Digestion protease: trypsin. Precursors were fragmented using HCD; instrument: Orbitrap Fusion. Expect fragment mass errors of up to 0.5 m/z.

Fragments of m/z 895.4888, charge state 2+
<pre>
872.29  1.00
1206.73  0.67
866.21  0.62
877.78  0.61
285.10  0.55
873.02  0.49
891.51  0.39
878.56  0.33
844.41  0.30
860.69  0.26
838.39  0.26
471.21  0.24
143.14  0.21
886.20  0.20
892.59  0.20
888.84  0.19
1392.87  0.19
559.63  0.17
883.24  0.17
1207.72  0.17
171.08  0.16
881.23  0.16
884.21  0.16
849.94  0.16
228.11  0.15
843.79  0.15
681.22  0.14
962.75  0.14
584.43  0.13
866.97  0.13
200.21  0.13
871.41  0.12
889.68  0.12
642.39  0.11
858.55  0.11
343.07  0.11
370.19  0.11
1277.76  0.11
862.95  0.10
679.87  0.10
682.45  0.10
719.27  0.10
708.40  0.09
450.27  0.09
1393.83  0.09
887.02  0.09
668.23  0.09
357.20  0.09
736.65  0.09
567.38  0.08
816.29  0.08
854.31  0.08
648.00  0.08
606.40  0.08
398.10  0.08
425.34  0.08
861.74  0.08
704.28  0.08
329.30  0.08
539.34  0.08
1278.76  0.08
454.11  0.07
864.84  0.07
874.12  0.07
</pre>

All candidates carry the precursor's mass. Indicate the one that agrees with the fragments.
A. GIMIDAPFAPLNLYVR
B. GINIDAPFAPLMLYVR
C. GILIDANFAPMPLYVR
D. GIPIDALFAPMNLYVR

Best fit: B

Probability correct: 99%
Fragment matches: y7 at 891.51, y8 at 962.75, y10 at 1206.73, y11 at 1277.76, y12 at 1392.87, b2 at 171.08, b3 at 285.10, b4 at 398.10, b6 at 584.43, b6-NH3 at 567.38, a2 at 143.14, a4 at 370.19, b7 or y5 at 681.22, y7 isotope at 892.59, y10 isotope at 1207.72, y11 isotope at 1278.76, y12 isotope at 1393.83